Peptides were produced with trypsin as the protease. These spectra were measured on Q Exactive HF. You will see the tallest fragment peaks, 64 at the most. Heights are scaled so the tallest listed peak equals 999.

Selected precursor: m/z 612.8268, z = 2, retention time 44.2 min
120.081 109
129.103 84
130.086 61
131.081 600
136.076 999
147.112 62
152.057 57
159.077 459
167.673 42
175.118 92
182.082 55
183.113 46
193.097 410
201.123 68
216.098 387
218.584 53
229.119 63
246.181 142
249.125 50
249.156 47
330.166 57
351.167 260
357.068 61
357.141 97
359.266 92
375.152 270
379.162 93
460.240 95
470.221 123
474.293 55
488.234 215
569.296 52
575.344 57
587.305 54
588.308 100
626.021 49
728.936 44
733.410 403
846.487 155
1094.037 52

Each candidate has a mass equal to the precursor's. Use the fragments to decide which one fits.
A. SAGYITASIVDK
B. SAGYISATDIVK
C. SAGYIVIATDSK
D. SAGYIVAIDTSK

B, SAGYISATDIVK. b and y ions matched to peaks: 7 for A, 10 for B, 6 for C and 6 for D.

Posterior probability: 99%
Peaks accounted for: y1-H2O at 129.103 | y1-NH3 at 130.086 | a2 at 131.081 | imm. Y at 136.076 | y1 at 147.112 | b2 at 159.077 | int. IS-H2O at 183.113 | int. IS at 201.123 | b3 at 216.098 | int. DI at 229.119 | y2 at 246.181 | int. TDI at 330.166 | a4 at 351.167 | y3 at 359.266 | int. SATD at 375.152 | b4 at 379.162 | y4 at 474.293 | y5 at 575.344 | y7 at 733.410 | y8 at 846.487